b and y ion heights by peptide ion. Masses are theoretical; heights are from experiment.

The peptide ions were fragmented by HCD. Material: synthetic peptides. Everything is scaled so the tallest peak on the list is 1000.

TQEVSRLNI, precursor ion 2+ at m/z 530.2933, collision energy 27
132.102	20 <y1>
230.114	480 <b2>
246.145	30 <y2>
359.156	150 <b3>
458.225	20 <b4>
464.746	50 <b8++>
479.769	20 <y8++>
515.330	40 <y4>
602.362	230 <y5>
701.430	300 <y6>
814.442	50 <b7>
830.473	1000 <y7>
928.485	30 <b8>
958.532	20 <y8>

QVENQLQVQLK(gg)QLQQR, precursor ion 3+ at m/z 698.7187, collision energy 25
175.119	220 <y1>
228.134	500 <b2>
272.664	10 <y4++>
303.178	330 <y2>
336.693	20 <y5++>
357.177	100 <b3>
431.236	620 <y3>
457.762	580 <y6++>
471.220	160 <b4>
514.304	490 <y7++>
544.320	540 <y4>
578.333	460 <y8++>
599.278	110 <b5>
627.867	770 <y9++>
672.379	1000 <y5>
691.897	640 <y10++>
711.889	30 <b11++>
712.362	200 <b6>
748.439	970 <y11++>
775.918	20 <b12++>
812.468	280 <y12++>
832.460	30 <b13++>
840.421	140 <b7>
869.490	530 <y13++>
896.489	10 <b14++>
914.517	530 <y6>
934.011	950 <y14++>
939.489	150 <b8>
983.545	100 <y15++>
1027.601	380 <y7>
1067.548	50 <b9>
1155.659	290 <y8>
1180.632	50 <b10>
1254.728	120 <y9>
1382.786	70 <y10>
1495.870	20 <y11>

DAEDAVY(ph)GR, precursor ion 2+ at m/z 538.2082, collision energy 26
175.119	110 <y1>
187.071	640 <b2>
232.140	140 <y2>
287.623	30 <y4++>
316.114	310 <b3>
323.141	60 <y5++>
380.655	40 <y6++>
431.141	160 <b4>
445.176	110 <y7++>
475.170	890 <y3>
502.178	220 <b5>
574.238	750 <y4>
601.246	20 <b6>
645.276	580 <y5>
760.303	1000 <y6>
889.345	210 <y7>

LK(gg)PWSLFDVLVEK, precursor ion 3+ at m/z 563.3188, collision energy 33
147.113	110 <y1>
276.155	220 <y2>
356.229	240 <b2>
375.224	280 <y3>
425.239	120 <y7++>
488.308	340 <y4>
587.376	380 <y5>
639.361	60 <b4>
666.864	40 <y11++>
702.403	920 <y6>
726.393	460 <b5>
839.477	340 <b6>
849.472	1000 <y7>
962.556	120 <y8>
1049.588	80 <y9>
1101.573	30 <b8>

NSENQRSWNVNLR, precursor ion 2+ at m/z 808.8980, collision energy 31
175.119	870 <y1>
288.203	174 <y2>
402.246	304 <y3>
501.314	174 <y4>
558.745	130 <b9++>
608.279	130 <b10++>
615.357	174 <y5>
643.839	1000 <y10++>
708.361	174 <y11++>
729.327	174 <b6>
751.877	174 <y12++>
888.469	565 <y7>
1116.482	130 <b9>
1215.550	261 <b10>
1329.593	261 <b11>
1442.677	261 <b12>

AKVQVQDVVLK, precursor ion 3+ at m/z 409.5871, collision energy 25
147.113	200 <y1>
200.139	290 <b2>
214.137	70 <b4++>
229.670	30 <y4++>
260.197	360 <y2>
263.671	90 <b5++>
299.208	70 <b3>
327.700	40 <b6++>
351.213	60 <y6++>
359.265	420 <y3>
385.214	50 <b7++>
400.747	60 <y7++>
427.266	540 <b4>
458.334	260 <y4>
464.777	20 <y8++>
484.282	20 <b9++>
514.311	20 <y9++>
526.335	290 <b5>
573.361	1000 <y5>
578.358	170 <y10++>
654.393	20 <b6>
701.419	450 <y6>
769.420	180 <b7>
800.488	110 <y7>
868.489	30 <b8>
967.557	20 <b9>

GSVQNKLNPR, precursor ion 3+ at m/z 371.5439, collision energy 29
145.061	233 <b2>
175.119	350 <y1>
272.172	683 <y2>
314.200	167 <y5++>
371.222	417 <y6++>
386.215	783 <y3>
435.251	183 <y7++>
484.785	283 <y8++>
499.299	1000 <y4>
627.394	400 <y5>
741.437	467 <y6>

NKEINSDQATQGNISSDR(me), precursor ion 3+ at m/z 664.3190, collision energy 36
189.135	390 <y1>
243.145	170 <b2>
304.162	40 <y2>
372.188	250 <b3>
391.194	170 <y3>
401.190	80 <b7++>
465.220	50 <b8++>
478.226	900 <y4>
485.272	240 <b4>
500.738	50 <b9++>
551.262	20 <b10++>
591.310	280 <y5>
599.315	70 <b5>
686.347	50 <b6>
705.353	250 <y6>
762.374	1000 <y7>
801.374	190 <b7>
890.433	380 <y8>
929.432	110 <b8>
991.480	300 <y9>
1000.469	90 <b9>
1062.517	110 <y10>
1101.517	30 <b10>